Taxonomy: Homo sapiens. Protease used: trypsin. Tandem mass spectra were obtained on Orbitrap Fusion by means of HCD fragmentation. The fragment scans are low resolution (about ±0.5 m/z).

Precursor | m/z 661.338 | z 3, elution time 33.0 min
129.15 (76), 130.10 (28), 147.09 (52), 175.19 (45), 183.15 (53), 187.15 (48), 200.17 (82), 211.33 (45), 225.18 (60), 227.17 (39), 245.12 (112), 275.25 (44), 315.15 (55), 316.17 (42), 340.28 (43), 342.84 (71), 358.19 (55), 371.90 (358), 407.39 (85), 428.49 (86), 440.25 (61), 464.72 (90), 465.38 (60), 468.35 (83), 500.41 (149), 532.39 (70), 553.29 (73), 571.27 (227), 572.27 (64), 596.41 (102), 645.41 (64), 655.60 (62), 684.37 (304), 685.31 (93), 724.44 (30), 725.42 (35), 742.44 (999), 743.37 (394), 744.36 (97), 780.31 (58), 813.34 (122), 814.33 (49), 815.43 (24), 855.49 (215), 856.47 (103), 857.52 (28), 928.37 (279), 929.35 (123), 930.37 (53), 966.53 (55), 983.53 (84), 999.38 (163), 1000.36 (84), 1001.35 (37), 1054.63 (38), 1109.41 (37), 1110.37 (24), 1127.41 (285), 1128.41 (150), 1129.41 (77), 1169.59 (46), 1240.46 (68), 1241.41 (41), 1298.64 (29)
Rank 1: HSQSMIEDAQLPLEQKK
ID confidence: 99%
Formula: C84H140N24O29S
Theoretical neutral mass: 1980.9939 Da
Bonds covered: 13 of 16
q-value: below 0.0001
Species: Homo sapiens
Measured neutral mass: 1980.992 Da
Order taken from the database: H1-S2, Q3-S4, E14-Q15
Ions assigned:
147.09 → y_1 +K
275.25 → y_2 +K
532.39 → y_4 +EQ
645.41 → y_5 +L
742.44 → y_6 +P
371.90 → y_6²⁺
855.49 → y_7 +L
428.49 → y_7²⁺
983.53 → y_8 +Q
1054.63 → y_9 +A
1169.59 → y_10 +D
1298.64 → y_11 +E
225.18 → b_2 +HS
440.25 → b_4 +QS
571.27 → b_5 +M
684.37 → b_6 +I
342.84 → b_6²⁺
813.34 → b_7 +E
407.39 → b_7²⁺
928.37 → b_8 +D
464.72 → b_8²⁺
999.38 → b_9 +A
500.41 → b_9²⁺
1127.41 → b_10 +Q
1240.46 → b_11 +L
724.44 → y_6-H2O
725.42 → y_6-NH3
966.53 → y_8-NH3
553.29 → b_5-H2O
1109.41 → b_10-H2O
572.27 → b_5 isotope
685.31 → b_6 isotope
743.37 → y_6 isotope
814.33 → b_7 isotope
856.47 → y_7 isotope
929.35 → b_8 isotope
1000.36 → b_9 isotope
1110.37 → b_10-H2O isotope
1128.41 → b_10 isotope
1241.41 → b_11 isotope